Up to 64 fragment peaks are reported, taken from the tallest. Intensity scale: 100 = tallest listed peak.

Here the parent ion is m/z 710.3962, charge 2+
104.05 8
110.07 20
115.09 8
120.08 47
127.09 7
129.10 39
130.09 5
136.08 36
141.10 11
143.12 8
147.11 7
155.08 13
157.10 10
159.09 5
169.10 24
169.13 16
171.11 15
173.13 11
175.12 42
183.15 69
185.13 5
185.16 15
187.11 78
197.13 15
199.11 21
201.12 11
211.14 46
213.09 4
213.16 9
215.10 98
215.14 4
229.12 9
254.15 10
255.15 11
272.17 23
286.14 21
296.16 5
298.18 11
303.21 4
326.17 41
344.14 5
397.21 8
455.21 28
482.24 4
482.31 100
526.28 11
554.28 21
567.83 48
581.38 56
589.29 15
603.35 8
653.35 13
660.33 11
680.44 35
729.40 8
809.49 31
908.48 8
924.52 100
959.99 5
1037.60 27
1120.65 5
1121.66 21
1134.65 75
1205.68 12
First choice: DVAPLDEVVPLPR
Posterior probability: 99%
Modifications: none | Molecular formula: C64H106N16O20 | Calculated monoisotopic mass: 1418.7769 Da | Precursor error: +0.6 ppm | Intensity explained: 74% | Observed mass: 1418.778 Da | Residues whose order the peaks leave open: D1-V2, P10-L11
Fragment matches: 141.10 is int. AP-CO, 143.12 is int. VA-CO, 169.10 is int. AP, 169.13 is int. VP-CO, 171.11 is int. VA, 175.12 is y1, 183.15 is int. PL-CO, 187.11 is a2, 197.13 is int. VP, 201.12 is int. LD-CO, 211.14 is int. PL, 215.10 is b2, 229.12 is int. LD, 255.15 is y2-NH3, 272.17 is y2, 286.14 is b3, 326.17 is int. PLD, 344.14 is int. DEV, 397.21 is int. APLD, 455.21 is int. PLDE, 482.31 is y4, 554.28 is int. PLDEV, 567.83 is y10++, 581.38 is y5, 603.35 is y11++, 653.35 is int. PLDEVV, 680.44 is y6, 809.49 is y7, 924.52 is y8, 1037.60 is y9, 1134.65 is y10, 1205.68 is y11

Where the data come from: Sample species: Myxococcus xanthus DK 1622. Recorded for this sample: strain: DK1622 derivative. Peptides were generated by digestion with trypsin. The instrument used was Q Exactive.